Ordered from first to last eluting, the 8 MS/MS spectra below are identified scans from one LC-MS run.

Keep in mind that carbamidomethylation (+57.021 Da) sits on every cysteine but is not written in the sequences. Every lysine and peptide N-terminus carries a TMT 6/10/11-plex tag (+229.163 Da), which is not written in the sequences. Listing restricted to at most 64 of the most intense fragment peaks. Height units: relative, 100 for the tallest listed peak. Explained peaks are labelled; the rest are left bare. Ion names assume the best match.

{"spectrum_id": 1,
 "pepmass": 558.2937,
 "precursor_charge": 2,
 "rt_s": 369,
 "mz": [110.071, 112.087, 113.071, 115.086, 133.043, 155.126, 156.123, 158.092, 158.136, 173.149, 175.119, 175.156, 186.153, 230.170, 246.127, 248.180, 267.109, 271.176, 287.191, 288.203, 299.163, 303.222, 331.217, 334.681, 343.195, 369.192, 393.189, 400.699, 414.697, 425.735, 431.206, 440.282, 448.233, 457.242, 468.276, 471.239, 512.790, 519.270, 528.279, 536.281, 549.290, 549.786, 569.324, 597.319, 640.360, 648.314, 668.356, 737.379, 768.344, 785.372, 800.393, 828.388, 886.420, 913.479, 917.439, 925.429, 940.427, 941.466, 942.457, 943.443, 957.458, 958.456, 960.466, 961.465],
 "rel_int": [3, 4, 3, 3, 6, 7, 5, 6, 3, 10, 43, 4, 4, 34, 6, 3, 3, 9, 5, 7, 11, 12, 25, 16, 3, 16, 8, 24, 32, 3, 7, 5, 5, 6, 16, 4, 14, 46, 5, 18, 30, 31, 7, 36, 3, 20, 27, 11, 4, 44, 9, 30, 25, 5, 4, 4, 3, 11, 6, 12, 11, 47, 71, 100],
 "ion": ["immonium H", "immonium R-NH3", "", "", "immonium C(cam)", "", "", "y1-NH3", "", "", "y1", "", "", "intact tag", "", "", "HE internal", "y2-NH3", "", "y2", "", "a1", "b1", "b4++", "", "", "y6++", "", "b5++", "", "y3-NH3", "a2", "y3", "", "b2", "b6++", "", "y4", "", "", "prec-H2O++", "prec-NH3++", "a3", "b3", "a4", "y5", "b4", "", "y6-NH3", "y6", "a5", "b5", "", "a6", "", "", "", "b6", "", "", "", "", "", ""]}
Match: THEACIR - firm, 99%
Calculated mass: 1114.5756 Da; Backbone bonds with an ion: 6 of 6; Protein: 2-methylcitrate dehydratase-like protein (CTHT_0013170, G0S1D1); Order not shown by the fragments: none

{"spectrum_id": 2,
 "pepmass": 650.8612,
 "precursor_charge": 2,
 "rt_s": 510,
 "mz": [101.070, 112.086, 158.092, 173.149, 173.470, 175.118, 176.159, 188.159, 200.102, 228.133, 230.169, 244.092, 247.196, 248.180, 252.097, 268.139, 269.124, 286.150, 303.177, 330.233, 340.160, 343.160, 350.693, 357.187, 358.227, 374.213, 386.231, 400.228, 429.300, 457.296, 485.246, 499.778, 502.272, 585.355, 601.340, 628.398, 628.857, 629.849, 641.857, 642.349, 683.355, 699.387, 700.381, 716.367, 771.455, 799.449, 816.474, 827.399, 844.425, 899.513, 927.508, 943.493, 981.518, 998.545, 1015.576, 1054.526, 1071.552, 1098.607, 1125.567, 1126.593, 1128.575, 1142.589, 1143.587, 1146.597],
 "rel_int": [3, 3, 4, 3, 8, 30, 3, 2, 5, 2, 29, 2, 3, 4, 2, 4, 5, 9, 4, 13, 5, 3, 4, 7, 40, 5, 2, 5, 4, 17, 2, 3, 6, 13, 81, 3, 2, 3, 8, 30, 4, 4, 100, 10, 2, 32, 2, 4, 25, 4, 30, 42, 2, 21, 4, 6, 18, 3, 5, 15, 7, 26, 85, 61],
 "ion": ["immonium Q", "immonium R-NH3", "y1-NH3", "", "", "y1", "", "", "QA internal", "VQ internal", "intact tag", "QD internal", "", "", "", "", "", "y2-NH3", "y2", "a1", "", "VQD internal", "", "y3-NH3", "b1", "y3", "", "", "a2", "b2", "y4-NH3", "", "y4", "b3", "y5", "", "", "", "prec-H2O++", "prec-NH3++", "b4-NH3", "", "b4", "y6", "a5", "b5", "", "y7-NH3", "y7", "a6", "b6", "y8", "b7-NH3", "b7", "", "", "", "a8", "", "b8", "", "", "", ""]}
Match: QVQDVQAQR - firm, 99%
Calculated mass: 1299.7098 Da; Backbone bonds with an ion: 8 of 8; Protein: Putative calcium ion binding protein (CTHT_0015240, G0S1Y0); Order not shown by the fragments: none

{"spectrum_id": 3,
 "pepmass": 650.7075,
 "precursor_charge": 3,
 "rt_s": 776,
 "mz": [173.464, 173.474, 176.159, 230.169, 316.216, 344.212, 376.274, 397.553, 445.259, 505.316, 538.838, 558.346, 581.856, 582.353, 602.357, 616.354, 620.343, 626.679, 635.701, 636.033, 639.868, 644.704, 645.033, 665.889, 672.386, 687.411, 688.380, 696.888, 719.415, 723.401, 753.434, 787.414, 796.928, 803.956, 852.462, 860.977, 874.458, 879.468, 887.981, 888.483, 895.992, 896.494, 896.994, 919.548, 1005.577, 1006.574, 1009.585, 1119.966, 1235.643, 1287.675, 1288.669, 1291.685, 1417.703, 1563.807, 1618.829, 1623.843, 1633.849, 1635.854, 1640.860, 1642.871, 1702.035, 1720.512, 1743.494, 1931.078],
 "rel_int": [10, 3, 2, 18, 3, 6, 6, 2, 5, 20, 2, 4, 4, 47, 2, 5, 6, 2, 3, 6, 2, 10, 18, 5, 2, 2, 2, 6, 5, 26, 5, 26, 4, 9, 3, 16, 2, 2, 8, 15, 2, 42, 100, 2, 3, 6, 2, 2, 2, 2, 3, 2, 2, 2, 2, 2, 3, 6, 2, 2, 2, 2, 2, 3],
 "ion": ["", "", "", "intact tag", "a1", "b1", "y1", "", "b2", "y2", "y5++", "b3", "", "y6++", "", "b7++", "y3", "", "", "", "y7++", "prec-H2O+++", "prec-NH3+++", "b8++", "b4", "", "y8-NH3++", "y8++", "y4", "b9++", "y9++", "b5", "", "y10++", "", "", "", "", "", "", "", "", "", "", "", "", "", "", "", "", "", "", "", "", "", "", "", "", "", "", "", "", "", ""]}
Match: NTLNDSKVDEK - firm, 99%
Calculated mass: 1949.1038 Da; Backbone bonds with an ion: 10 of 10; Protein: Heat shock protein 70-like protein (CTHT_0007430, G0RYP6); Order not shown by the fragments: none

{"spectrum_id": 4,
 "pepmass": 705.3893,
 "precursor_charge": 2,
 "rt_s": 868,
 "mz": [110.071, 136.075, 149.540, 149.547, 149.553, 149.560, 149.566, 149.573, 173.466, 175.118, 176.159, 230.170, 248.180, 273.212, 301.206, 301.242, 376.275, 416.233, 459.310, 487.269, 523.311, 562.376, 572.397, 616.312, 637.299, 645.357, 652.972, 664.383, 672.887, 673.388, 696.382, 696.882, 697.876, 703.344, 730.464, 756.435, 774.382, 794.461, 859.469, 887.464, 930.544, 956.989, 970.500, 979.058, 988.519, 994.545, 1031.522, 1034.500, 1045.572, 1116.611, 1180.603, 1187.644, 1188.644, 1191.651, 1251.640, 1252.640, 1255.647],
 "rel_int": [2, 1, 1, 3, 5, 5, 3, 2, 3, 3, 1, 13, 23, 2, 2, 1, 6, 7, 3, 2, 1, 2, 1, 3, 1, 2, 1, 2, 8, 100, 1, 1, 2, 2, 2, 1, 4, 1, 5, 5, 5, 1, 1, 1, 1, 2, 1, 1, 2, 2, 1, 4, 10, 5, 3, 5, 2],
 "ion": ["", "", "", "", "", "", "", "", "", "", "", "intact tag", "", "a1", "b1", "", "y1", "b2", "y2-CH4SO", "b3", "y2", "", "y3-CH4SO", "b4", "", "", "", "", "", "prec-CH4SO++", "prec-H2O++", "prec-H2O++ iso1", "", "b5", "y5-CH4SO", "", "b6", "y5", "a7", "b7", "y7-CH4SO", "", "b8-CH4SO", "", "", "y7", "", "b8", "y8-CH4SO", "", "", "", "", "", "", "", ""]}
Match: ADAESAIM(ox)K - good, 90%
Calculated mass: 1408.7638 Da; Backbone bonds with an ion: 8 of 8; Protein: ABM domain-containing protein (CTHT_0059840, G0SEV5); Order not shown by the fragments: none

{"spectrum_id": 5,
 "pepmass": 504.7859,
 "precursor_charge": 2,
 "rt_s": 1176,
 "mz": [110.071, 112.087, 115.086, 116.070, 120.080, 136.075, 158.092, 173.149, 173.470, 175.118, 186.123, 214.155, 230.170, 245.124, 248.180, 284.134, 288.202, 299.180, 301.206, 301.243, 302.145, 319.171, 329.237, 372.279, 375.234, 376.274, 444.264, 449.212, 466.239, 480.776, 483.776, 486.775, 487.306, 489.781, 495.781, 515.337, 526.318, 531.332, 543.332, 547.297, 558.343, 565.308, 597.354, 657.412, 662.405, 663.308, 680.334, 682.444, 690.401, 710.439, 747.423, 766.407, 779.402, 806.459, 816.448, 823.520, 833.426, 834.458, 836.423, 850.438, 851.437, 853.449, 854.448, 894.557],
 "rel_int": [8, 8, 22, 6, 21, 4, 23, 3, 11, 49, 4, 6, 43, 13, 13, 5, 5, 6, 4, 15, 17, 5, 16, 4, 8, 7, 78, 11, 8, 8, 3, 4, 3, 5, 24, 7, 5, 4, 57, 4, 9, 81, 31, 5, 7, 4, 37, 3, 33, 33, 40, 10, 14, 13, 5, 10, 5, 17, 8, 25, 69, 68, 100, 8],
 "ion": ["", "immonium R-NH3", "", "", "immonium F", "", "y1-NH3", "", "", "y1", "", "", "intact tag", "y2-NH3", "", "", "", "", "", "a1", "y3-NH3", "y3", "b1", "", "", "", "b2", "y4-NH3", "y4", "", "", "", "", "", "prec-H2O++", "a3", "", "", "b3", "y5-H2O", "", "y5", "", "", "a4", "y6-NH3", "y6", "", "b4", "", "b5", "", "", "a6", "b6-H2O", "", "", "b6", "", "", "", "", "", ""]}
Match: VDVFGSR - firm, 99%
Calculated mass: 1007.5603 Da; Backbone bonds with an ion: 6 of 6; Protein: ER membrane protein complex subunit 1 (CTHT_0014680, G0S1S9); Order not shown by the fragments: none

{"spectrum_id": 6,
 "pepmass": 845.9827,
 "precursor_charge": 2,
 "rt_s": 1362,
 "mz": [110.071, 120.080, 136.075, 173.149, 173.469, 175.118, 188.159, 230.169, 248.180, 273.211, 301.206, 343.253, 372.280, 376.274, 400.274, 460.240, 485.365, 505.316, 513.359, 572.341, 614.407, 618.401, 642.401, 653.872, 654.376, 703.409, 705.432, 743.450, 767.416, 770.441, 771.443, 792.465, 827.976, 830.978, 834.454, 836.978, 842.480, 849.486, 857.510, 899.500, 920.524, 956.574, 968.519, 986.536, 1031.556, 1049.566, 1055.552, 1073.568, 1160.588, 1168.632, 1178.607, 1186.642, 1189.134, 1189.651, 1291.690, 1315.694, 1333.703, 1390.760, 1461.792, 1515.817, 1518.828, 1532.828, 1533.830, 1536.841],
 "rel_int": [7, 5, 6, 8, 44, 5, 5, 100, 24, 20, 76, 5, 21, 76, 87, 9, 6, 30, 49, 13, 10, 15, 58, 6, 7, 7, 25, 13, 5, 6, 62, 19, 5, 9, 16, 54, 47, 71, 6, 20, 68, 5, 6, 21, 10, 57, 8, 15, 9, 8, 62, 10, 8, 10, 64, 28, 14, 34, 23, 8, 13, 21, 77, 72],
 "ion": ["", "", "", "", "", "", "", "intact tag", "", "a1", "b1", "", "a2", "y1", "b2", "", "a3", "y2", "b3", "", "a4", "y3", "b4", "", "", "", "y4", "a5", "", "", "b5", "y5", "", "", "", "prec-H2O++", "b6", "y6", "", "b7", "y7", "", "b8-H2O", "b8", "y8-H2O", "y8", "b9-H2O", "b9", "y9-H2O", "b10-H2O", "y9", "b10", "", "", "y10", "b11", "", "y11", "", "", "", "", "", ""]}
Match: AVLEEAGSSLEK - firm, 99%
Calculated mass: 1689.9555 Da; Backbone bonds with an ion: 11 of 11; Protein: Uncharacterized protein (CTHT_0059590, G0SET0); Order not shown by the fragments: none

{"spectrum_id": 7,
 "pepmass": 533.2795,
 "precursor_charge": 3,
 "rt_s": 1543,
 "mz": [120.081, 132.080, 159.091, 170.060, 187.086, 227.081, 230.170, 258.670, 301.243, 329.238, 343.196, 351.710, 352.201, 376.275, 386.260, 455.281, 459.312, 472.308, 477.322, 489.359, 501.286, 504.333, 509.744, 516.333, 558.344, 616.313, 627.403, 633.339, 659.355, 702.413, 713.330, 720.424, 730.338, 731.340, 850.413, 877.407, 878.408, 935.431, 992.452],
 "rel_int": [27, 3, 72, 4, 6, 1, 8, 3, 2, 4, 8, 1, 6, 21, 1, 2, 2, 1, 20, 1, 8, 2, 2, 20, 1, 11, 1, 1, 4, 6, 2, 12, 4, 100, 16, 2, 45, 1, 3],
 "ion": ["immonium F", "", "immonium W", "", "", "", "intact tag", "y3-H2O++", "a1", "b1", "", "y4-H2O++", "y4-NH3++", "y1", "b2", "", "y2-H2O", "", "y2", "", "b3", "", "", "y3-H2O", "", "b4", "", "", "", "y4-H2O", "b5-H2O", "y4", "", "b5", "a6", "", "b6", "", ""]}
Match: VGDDDFWGTK - firm, 99%
Calculated mass: 1596.8190 Da; Backbone bonds with an ion: 8 of 9; Protein: lytic cellulose monooxygenase (C4-dehydrogenating) (CTHT_0022130, G0S408); Order not shown by the fragments: W7-G8

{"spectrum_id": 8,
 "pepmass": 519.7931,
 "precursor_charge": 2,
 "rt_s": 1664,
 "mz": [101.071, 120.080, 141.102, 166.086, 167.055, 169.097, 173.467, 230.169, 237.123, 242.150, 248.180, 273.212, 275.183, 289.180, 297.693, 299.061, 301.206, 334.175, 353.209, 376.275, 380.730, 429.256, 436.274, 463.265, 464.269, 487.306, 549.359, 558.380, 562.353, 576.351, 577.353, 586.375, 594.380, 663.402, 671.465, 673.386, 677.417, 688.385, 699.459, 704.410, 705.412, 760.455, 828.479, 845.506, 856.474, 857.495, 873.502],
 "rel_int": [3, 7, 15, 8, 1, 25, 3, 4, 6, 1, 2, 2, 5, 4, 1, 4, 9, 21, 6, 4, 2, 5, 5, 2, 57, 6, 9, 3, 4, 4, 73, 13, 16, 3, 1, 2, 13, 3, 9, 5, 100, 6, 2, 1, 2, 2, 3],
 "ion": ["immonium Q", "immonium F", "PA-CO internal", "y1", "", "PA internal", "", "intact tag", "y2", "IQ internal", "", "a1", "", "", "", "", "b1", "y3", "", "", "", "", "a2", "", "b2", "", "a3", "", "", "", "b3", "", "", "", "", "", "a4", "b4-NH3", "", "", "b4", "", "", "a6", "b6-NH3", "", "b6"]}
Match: AYIQPAF - firm, 99%
Calculated mass: 1037.5749 Da; Backbone bonds with an ion: 6 of 6; Protein: Nascent polypeptide-associated complex subunit alpha-like UBA domain-containing protein (CTHT_0058830, G0SCY6); Order not shown by the fragments: none

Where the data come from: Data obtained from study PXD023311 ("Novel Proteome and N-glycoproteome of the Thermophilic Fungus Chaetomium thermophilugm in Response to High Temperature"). Sample: Thermochaetoides thermophila. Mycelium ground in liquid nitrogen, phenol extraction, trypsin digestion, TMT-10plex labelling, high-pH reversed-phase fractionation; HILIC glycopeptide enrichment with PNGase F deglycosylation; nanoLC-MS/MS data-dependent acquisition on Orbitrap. Sample details: strain: CGMCC 3.17990; material: mycelium; medium: CCM medium; time: 3 days growth; temperature: 30, 50 and 55 °C mixed in one TMT set; fraction: 11. Peptides were generated by digestion with trypsin. Mass spectrometer: Q Exactive Plus. Fragmentation method: HCD.